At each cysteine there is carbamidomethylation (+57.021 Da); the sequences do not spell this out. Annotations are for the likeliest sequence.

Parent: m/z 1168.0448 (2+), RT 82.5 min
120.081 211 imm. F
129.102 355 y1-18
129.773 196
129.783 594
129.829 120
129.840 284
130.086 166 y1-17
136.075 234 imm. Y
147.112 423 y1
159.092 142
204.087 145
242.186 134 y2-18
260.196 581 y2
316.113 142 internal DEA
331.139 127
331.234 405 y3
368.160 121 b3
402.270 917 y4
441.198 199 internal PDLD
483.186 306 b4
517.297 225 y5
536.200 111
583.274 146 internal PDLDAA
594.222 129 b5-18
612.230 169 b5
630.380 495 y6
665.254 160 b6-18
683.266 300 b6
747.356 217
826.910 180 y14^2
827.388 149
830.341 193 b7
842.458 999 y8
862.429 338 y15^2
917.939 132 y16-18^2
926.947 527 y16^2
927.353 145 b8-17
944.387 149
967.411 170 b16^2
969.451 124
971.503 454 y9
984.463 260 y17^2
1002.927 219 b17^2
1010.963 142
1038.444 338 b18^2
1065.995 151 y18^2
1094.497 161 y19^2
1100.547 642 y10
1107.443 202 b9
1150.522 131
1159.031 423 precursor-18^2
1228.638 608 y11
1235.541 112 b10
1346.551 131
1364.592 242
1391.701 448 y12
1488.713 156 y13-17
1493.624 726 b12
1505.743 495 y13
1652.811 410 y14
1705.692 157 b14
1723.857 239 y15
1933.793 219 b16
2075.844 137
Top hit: FGYDEAFNYKEEPDLDAALK (confident, 99%)
Modifications: none | Monoisotopic mass: 2334.0692 Da | Precursor mass error: +2.5 ppm | Share of listed intensity explained: 83% | Bonds covered: 18 of 19 | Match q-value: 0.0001 | Observed mass: 2334.075 Da | Residues whose order the peaks leave open: P13-D14

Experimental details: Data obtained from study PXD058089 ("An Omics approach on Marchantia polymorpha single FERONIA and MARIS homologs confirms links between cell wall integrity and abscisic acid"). The sample derives from Marchantia polymorpha. Conditions of this sample: run type: fraction series; material: thallus with rhizoids; pooled conditions: Tak-1, Tak-2, Mpfer-1, Mpmri-1; extract: strong cation exchange fractionation; fraction: SCX fraction 7. Cleaved with trypsin. Mass spectrometer: Q Exactive Plus. Fragmentation method: HCD.